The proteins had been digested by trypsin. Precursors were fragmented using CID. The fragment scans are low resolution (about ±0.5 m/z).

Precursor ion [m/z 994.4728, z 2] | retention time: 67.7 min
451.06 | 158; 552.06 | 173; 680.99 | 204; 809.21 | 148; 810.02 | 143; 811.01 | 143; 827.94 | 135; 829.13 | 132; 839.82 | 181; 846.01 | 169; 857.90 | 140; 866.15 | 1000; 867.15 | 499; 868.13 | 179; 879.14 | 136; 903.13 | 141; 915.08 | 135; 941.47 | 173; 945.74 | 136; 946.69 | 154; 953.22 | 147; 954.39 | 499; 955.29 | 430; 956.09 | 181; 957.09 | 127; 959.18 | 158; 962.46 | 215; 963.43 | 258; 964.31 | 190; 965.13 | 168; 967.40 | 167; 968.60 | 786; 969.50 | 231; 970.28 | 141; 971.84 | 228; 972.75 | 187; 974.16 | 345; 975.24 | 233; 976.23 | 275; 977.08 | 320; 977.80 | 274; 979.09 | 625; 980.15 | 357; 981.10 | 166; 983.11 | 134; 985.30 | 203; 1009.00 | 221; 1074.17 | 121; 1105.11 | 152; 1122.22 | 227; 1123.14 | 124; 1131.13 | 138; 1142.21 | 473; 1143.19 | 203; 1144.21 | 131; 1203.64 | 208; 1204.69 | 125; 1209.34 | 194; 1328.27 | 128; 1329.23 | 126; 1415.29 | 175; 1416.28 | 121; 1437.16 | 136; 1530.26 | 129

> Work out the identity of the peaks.
| m/z | ion |
|---|---|
| 451.06 | y3 +YIR |
| 552.06 | y4 +T |
| 680.99 | y5 +E |
| 809.21 | y6 +Q |
| 866.15 | y7 +G |
| 979.09 | y8 +L |
| 1142.21 | y9 +Y |
| 1328.27 | y10 +W |
| 1415.29 | y11 +S |
| 1530.26 | y12 +D |
| 879.14 | y14++ +NL |
| 846.01 | b7 |
| 1009.00 | b8 +Y |
| 1122.22 | b9 +L |
| 827.94 | b7-H2O |
| 1105.11 | b9-NH3 |
| 985.30 | precursor-H2O++ |
| 867.15 | y7 isotope |
| 980.15 | y8 isotope |
| 1123.14 | b9 isotope |
| 1143.19 | y9 isotope |
| 1329.23 | y10 isotope |
| 1416.28 | y11 isotope |

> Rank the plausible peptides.
1) TENLDSWYLGQETYIR, probability 99%

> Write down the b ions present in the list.
b7, b8 and b9.

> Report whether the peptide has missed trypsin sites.
No missed cleavages.